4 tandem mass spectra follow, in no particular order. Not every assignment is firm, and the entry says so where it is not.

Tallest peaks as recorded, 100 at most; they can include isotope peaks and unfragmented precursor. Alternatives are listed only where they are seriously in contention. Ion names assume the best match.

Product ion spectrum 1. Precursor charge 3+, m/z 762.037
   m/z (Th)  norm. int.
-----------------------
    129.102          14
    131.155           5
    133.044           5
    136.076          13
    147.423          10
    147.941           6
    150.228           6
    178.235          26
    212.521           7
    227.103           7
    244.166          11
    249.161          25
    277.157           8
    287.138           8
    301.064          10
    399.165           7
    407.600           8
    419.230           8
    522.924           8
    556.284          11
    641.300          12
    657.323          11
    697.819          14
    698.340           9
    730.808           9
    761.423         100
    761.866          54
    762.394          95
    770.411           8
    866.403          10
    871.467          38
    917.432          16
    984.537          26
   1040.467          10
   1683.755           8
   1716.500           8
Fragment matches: y4 (419.23); y5 +H (556.28); y6 +T (657.32); y7 +L (770.41); y8 +T (871.47); y9 +I (984.54); b2 +LY (277.16); b8 (1040.47); y1-18 (129.10); b11-18^2+ (697.82); a2 (249.16); immonium C(cam) (133.04); immonium Y (136.08)
Peptide: LYEFKDDEC[Carbamidomethyl]VITLTHSNAK isolated at M+1 - 0.90
Backbone bonds with an ion: 8 of 18
Taxon: Trichoplusia ni

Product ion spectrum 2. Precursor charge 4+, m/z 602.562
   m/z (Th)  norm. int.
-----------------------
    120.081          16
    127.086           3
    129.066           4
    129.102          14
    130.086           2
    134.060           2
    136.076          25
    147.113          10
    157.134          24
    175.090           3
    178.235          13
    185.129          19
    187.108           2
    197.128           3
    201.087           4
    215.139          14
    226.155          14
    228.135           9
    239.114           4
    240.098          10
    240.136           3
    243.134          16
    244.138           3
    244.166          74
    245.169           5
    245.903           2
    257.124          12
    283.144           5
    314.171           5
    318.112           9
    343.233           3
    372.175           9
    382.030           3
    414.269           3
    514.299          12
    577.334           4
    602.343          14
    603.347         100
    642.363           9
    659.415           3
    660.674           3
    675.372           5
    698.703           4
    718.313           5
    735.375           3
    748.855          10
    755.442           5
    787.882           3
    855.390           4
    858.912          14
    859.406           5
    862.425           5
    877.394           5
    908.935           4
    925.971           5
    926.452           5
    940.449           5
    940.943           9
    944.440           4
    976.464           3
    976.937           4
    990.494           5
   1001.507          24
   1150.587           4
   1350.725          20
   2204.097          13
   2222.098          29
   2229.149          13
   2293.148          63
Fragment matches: y1 +K (147.11); y2 +P (244.17); y3 +V (343.23); y4 +A (414.27); y5 +Y (577.33); y12^2+ (675.37); y16^2+ (925.97); y17^2+ +E (990.49); y19 +EL (2222.10); y20 +A (2293.15); b2 +LA (185.13); b3 +E (314.17); b15^2+ (858.91); y1-18 (129.10); y1-17 (130.09); y2-18 (226.16); y19-18 (2204.10); y20-64 (2229.15); a2 (157.13); int. VP (197.13); int. AE (201.09); int. EL-28 (215.14); int. GGL (228.14); int. EL (243.13); int. ELE (372.18); immonium Y (136.08); int. EL 13C (244.14); y2 13C (245.17); b15^2+ 13C (859.41)
Peptide: LAELEKEEDLRM[Oxidation]EGGLYAVPK isolated at M+1 - 0.99
Backbone bonds with an ion: 12 of 20

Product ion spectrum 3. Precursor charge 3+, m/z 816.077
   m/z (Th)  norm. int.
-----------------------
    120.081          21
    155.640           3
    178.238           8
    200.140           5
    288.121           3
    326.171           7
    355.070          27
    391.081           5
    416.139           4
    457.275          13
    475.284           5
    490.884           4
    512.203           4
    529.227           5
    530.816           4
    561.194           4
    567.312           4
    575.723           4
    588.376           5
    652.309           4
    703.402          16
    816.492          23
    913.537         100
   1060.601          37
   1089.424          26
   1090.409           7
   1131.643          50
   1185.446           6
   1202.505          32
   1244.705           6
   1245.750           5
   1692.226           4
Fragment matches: y4 (475.28); y5 +L (588.38); y6 +D (703.40); y8 +PL (913.54); y8^2+ (457.28); y9 +F (1060.60); y9^2+ (530.82); y10 +A (1131.64); y11 +I (1244.71); b10 (1089.42); b11 +L (1202.51); int. PLD (326.17); int. PLDLQ (567.31); immonium F (120.08)
Peptide: LADNMEN[Deamidated]GENLIAFPLDLQSLK - 0.60 or LADNMENGEN[Deamidated]LIAFPLDLQSLK - 0.20 or LADN[Deamidated]MENGENLIAFPLDLQSLK - 0.10
Taxon: Trichoplusia ni

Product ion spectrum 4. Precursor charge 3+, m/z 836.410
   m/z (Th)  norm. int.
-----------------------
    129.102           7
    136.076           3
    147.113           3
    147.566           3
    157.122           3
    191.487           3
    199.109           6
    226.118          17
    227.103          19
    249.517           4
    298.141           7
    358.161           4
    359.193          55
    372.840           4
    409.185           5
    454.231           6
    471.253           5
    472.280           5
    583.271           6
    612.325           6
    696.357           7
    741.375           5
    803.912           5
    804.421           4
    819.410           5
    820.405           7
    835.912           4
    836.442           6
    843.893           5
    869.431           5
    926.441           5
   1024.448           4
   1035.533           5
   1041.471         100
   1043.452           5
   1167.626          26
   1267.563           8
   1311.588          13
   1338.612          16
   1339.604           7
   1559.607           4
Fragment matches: y1 +K (147.11); y3 +PD (359.19); y4 +I (472.28); y10 (1167.63); b5 (612.33); b6 +E (741.38); b7 +Q (869.43); b8 +G (926.44); b9 +D (1041.47); b11 +PE (1267.56); b12 +A (1338.61); y1-18 (129.10); b9-17 (1024.45); int. PE-28 (199.11); int. PQ (226.12); int. PE (227.10); int. PEA (298.14); int. LDE (358.16); int. PQLD (454.23); int. PQLDE (583.27); int. PQLDEL (696.36); b12 13C (1339.60)
Peptide: ARQQQEQGDPEAPQLDELIPDK isolated at M+2 - 0.90
Backbone bonds with an ion: 10 of 21

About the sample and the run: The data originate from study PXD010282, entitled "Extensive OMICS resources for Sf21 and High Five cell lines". The study's record names Spodoptera frugiperda and Trichoplusia ni. Proteins were subjected to digestion with trypsin. Where isotope peaks gave a fragment's charge, it was converted to its singly charged m/z.